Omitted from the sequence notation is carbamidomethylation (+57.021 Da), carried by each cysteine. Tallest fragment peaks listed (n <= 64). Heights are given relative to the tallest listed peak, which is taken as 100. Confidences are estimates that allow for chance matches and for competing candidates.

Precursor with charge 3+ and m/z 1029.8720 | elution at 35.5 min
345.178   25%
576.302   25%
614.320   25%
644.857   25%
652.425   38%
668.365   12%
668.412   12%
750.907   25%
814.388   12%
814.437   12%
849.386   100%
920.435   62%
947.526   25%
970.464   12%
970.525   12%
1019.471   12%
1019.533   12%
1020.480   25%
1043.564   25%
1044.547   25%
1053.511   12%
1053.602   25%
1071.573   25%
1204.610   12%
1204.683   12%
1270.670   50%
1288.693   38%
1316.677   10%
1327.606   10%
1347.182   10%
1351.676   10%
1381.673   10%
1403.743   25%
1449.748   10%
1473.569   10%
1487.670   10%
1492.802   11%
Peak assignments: [(345.18, "b4"), (576.30, "y6"), (614.32, "b7-H2O"), (750.91, "y16^2+"), (920.44, "y10"), (1071.57, "b12-H2O"), (1270.67, "b14-H2O"), (1288.69, "b14"), (1403.74, "y15")]
Proposed sequence: VTSGSLSTITAAAQLGEPVTALVAGSEGEGVSK, 60%
Precursor neutral mass: 3086.594 Da

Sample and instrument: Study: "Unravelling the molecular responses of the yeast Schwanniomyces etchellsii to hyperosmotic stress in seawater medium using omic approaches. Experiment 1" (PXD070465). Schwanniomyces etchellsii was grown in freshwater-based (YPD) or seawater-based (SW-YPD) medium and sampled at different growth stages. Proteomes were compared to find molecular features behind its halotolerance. Recorded for this sample: organism: Schwanniomyces etchellsii; strain: CECT 11406; material: yeast cells. Digested with trypsin. The data come from TripleTOF 6600+.